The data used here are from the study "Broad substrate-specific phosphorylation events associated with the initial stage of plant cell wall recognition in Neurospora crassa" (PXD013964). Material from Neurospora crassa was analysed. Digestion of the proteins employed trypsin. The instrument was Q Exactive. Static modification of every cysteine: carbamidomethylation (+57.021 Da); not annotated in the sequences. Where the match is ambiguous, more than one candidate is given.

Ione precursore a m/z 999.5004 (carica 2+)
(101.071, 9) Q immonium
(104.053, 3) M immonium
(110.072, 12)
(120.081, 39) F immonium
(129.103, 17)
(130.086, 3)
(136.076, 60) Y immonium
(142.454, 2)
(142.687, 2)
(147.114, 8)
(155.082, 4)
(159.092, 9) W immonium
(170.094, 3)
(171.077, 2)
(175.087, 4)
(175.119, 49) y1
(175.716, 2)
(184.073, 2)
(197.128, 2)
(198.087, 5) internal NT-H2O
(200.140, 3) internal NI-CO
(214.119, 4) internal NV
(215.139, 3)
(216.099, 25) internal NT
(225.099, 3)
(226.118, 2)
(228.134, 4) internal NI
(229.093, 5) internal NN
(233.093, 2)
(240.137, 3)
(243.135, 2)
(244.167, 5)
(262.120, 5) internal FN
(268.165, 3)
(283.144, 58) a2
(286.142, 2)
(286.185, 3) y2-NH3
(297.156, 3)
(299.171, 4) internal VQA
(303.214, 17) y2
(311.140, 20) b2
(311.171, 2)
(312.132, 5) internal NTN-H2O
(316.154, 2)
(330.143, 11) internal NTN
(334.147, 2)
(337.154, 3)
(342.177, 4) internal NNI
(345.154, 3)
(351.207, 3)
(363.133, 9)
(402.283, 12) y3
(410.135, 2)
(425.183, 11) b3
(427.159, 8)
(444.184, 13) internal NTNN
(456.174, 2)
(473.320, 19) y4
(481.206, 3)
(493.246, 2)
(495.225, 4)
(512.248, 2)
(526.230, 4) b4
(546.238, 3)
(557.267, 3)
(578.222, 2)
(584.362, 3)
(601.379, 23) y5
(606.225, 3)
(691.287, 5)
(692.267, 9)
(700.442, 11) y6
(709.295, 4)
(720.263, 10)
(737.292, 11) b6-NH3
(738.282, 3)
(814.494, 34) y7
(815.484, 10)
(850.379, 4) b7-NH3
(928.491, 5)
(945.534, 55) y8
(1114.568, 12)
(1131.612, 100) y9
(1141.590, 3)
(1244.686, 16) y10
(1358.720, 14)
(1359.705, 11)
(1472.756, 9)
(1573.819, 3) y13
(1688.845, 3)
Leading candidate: YFNTNNIWMNVQAVKR [99%]
Modified residues: none
Formula: C90H136N26O24S
Calculated monoisotopic mass: 1996.9942 Da
Error: -4.0 ppm
Explained intensity: 72%
Bond coverage: 13 of 15
Species: Neurospora crassa
Residues whose order the peaks leave open: Y1-F2